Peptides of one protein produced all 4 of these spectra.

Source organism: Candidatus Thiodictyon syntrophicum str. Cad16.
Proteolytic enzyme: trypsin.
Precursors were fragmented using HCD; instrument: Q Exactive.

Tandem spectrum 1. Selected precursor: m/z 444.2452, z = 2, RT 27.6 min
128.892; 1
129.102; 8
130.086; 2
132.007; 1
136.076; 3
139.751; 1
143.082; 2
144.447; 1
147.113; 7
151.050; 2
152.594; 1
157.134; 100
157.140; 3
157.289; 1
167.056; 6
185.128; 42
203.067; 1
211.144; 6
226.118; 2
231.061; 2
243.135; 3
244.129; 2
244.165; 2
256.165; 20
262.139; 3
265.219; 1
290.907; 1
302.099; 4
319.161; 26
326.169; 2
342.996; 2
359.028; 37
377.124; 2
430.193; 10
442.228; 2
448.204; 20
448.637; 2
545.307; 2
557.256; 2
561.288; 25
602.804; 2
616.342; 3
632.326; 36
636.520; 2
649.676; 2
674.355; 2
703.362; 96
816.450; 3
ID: ALAALEGDK (prob. 99%)
Ions assigned: [(129.10, "y1-H2O"), (130.09, "y1-NH3"), (143.08, "internal AA"), (147.11, "y1"), (157.13, "a2"), (185.13, "b2"), (243.14, "internal LE"), (244.13, "y2-H2O"), (256.17, "b3"), (262.14, "y2"), (302.10, "internal EGD"), (319.16, "y3"), (430.19, "y4-H2O"), (448.20, "y4"), (561.29, "y5"), (632.33, "y6"), (703.36, "y7"), (816.45, "y8")]

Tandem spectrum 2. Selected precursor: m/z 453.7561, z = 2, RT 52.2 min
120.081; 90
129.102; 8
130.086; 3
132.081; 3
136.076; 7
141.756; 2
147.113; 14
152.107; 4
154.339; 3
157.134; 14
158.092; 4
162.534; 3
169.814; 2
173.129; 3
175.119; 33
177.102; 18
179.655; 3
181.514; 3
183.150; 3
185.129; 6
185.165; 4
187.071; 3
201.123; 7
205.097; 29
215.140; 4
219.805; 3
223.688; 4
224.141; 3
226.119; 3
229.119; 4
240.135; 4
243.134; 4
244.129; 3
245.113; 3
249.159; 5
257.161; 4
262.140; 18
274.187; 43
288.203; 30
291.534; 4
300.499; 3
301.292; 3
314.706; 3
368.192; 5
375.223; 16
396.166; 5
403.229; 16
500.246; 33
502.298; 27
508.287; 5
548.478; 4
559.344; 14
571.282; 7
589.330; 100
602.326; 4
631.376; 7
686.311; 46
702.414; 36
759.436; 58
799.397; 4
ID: FGLSVEVR (prob. 99%)
Ions assigned: [(120.08, "Imm-F"), (158.09, "y1-NH3"), (173.13, "internal LS-CO"), (175.12, "y1"), (177.10, "a2"), (201.12, "internal LS"), (205.10, "b2"), (229.12, "internal VE"), (257.16, "y2-NH3"), (274.19, "y2"), (403.23, "y3"), (502.30, "y4"), (589.33, "y5"), (702.41, "y6"), (759.44, "y7")]

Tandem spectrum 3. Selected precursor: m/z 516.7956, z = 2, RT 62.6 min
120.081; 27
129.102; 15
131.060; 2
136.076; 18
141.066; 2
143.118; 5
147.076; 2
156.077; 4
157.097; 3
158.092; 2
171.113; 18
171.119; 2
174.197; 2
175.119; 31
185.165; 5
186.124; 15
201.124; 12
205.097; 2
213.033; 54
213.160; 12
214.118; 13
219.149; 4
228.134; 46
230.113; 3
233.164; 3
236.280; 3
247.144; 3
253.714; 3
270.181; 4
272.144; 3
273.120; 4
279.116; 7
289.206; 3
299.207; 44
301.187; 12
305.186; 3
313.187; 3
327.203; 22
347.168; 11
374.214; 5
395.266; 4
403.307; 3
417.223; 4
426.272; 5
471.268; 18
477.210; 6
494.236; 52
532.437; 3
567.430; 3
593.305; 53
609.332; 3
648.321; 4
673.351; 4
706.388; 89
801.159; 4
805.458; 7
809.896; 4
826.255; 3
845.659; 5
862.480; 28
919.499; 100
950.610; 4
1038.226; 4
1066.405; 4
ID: IGGVLVFGDR (prob. 99%)
Ions assigned: [(120.08, "Imm-F"), (129.10, "internal GV-CO"), (143.12, "a2"), (157.10, "internal GV"), (158.09, "y1-NH3"), (171.11, "b2"), (175.12, "y1"), (185.17, "internal VL-CO"), (205.10, "internal FG"), (213.16, "internal VL"), (214.12, "internal GGV"), (219.15, "internal VF-CO"), (228.13, "b3"), (247.14, "internal VF"), (270.18, "internal GVL"), (273.12, "y2-NH3"), (299.21, "a4"), (327.20, "b4"), (347.17, "y3"), (477.21, "y4-NH3"), (494.24, "y4"), (593.31, "y5"), (706.39, "y6"), (805.46, "y7"), (862.48, "y8"), (919.50, "y9")]

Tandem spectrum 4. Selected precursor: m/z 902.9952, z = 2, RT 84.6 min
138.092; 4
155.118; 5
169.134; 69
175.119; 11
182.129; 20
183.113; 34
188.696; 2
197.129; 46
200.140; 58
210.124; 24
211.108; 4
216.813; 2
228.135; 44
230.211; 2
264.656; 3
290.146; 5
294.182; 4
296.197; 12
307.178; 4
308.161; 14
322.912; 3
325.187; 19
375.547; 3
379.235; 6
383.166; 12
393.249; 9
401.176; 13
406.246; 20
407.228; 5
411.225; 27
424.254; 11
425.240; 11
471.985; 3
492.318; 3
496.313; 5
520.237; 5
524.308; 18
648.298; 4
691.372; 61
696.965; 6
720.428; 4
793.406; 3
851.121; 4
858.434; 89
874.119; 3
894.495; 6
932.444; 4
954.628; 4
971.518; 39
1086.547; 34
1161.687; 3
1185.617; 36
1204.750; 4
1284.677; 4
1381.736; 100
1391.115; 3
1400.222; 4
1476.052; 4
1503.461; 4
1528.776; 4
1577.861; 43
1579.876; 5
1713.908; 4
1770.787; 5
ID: QVPVPVVDLPLGATEDR (prob. 99%)
Ions assigned: [(169.13, "internal VP-CO"), (175.12, "y1"), (197.13, "internal VP"), (200.14, "a2"), (210.12, "b2-H2O"), (211.11, "b2-NH3"), (228.14, "b2"), (290.15, "y2"), (294.18, "internal PVP"), (296.20, "internal VPV"), (307.18, "b3-H2O"), (308.16, "b3-NH3"), (325.19, "b3"), (393.25, "internal VPVP"), (401.18, "y3-H2O"), (406.25, "b4-H2O"), (407.23, "b4-NH3"), (411.23, "internal PVVD"), (424.25, "b4"), (425.24, "internal VDLP"), (492.32, "internal PVPVV"), (520.24, "y4"), (524.31, "internal PVVDL"), (648.30, "y6"), (691.37, "y13++"), (858.43, "y8"), (971.52, "y9"), (1086.55, "y10"), (1185.62, "y11"), (1284.68, "y12"), (1381.74, "y13"), (1577.86, "y15")]

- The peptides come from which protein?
  Mg-protoporphyrin IX chelatase (THSYN_32265, A0A2K8UJ26).

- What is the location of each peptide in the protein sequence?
  IGGVLVFGDR (29-38), QVPVPVVDLPLGATEDR (92-108), FGLSVEVR (200-207), ALAALEGDK (291-299).

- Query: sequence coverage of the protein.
  A total of 44 of 342 residues (13%).